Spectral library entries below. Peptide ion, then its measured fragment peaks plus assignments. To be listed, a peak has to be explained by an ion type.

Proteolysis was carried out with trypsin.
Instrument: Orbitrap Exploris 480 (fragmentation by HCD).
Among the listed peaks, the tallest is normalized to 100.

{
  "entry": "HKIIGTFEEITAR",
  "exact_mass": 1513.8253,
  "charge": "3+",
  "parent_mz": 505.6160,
  "masses": [102.055, 110.071, 120.081, 159.077, 175.119, 249.125, 347.208, 460.289, 589.331, 718.373, 865.437],
  "heights": [10, 30, 100, 7, 12, 6, 19, 19, 28, 26, 8],
  "ann": ["Imm-E", "Imm-H", "Imm-F", "int GT", "y1", "int TF", "y3", "y4", "y5", "y6", "y7"]
}
Reliability: 99%

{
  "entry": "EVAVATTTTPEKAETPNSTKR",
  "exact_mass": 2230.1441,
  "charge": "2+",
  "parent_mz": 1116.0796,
  "masses": [175.119, 300.155, 399.224, 470.262, 654.341, 702.387, 755.387, 803.435, 830.921, 856.434, 881.456, 916.970, 932.477, 966.499, 967.009, 1002.028, 1107.087, 1107.576, 1131.608, 1357.706, 1458.756, 1559.809, 1660.863, 1761.903, 1832.932],
  "heights": [26, 23, 13, 8, 10, 17, 8, 16, 9, 12, 13, 14, 8, 10, 15, 10, 43, 100, 11, 76, 20, 18, 15, 14, 12],
  "ann": ["y1", "b3", "b4", "b5", "b7-18", "y6", "b8-18", "y7", "y15(2+)", "b9-18", "y16(2+)", "y17(2+)", "y8", "y18(2+)", "y18(2+) M+1", "y19(2+)", "prec-18(2+)", "prec-17(2+)", "y10", "y12", "y13", "y14", "y15", "y16", "y17"]
}
Reliability: 99%